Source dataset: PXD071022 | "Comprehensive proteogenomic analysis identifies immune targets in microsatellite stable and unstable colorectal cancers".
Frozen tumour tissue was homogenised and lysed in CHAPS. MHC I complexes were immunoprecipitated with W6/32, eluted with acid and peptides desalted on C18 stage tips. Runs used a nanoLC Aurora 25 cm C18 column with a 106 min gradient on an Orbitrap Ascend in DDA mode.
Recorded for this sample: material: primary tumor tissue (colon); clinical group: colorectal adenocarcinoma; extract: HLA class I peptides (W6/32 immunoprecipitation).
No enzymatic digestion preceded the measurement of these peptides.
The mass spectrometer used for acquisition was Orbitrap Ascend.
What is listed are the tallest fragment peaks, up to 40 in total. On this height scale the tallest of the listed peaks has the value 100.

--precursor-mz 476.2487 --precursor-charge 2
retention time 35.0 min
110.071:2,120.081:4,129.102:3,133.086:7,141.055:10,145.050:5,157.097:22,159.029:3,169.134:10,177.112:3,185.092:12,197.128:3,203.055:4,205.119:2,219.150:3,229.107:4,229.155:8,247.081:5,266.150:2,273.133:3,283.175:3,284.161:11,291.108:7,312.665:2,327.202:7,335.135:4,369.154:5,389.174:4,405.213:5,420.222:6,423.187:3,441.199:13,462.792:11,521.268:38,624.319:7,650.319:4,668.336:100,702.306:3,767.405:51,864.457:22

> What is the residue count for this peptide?
Number of residues: 9.

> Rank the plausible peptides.
SPVFTSRSA
Confidence: confident

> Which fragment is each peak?
m/z 120.081: immonium F
m/z 157.097: a2
m/z 169.134: internal-PV-CO
m/z 185.092: b2
m/z 197.128: internal-PV
m/z 266.150: b3-H2O
m/z 284.161: b3
m/z 420.222: y4
m/z 521.268: y5
m/z 650.319: y6-H2O
m/z 668.336: y6
m/z 767.405: y7
m/z 864.457: y8

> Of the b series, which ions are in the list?
b2 and b3.

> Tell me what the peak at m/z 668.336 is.
m/z 668.336: y6, the last 6 residues (FTSRSA), charge 1+.